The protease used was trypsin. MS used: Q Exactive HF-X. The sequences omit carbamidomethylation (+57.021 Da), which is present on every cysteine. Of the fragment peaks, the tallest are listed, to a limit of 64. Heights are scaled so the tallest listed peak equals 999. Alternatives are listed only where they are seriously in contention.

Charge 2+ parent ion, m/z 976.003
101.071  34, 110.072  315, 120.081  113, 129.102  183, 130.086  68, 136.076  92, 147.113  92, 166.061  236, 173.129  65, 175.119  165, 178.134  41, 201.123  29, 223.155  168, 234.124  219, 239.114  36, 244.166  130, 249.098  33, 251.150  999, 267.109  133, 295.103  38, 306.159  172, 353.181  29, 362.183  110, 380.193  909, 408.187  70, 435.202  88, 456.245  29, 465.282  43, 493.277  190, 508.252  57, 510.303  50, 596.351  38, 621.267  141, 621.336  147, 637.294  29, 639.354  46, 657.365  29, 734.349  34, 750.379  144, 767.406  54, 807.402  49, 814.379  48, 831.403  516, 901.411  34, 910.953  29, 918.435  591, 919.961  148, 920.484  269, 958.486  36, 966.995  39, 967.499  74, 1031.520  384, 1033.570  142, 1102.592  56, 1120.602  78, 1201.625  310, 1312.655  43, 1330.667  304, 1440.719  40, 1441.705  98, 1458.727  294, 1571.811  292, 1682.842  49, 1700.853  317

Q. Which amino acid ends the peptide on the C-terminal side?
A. Residue: arginine (R).

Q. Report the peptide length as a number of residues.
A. 16 amino acid residues.

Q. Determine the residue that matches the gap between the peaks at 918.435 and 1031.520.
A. It works out to 113.085, which fits leucine or isoleucine (L/I) (residue mass 113.084).

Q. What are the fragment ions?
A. Q immonium at 101.071, H immonium at 110.072, internal-LS-CO at 173.129, y1 at 175.119, internal-LS at 201.123, a2 at 223.155, internal-HE-CO at 239.114, internal-HE-H2O at 249.098, b2 at 251.150, internal-HE at 267.109, y2 at 306.159, b3-H2O at 362.183, b3 at 380.193, y3 at 435.202, a4 at 465.282, b4 at 493.277, internal-HELQ at 508.252, y5 at 621.267, b5 at 621.336, b11-NH3²⁺ at 657.365, y6 at 734.349, b6 at 750.379, y7-NH3 at 814.379, y7 at 831.403, y8-NH3 at 901.411, y15-NH3²⁺ at 910.953, y8 at 918.435, b7 at 920.484, prec-H2O²⁺ at 966.995, prec-H2O²⁺ isotope at 967.499, y9 at 1031.520, b8 at 1033.570, b9-H2O at 1102.592, b9 at 1120.602, y10 at 1201.625, y11-H2O at 1312.655, y11 at 1330.667, y12-H2O at 1440.719, y12-NH3 at 1441.705, y12 at 1458.727, y13 at 1571.811, y14-H2O at 1682.842, y14 at 1700.853

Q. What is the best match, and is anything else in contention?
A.
1. LHELQEK[Acetyl]LSPLGEEMR [90%]

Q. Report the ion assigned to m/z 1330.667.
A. The ion observed at m/z 1330.667 is y11. It represents the last 11 residues (EKLSPLGEEMR), charge 1+.

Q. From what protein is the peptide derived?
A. Apolipoprotein A-I (APOA1, P02647, Homo sapiens), residues 158 to 173.

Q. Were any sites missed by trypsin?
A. It has none.

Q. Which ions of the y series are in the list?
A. y1, y2, y3, y5, y6, y7, y8, y9, y10, y11, y12, y13 and y14.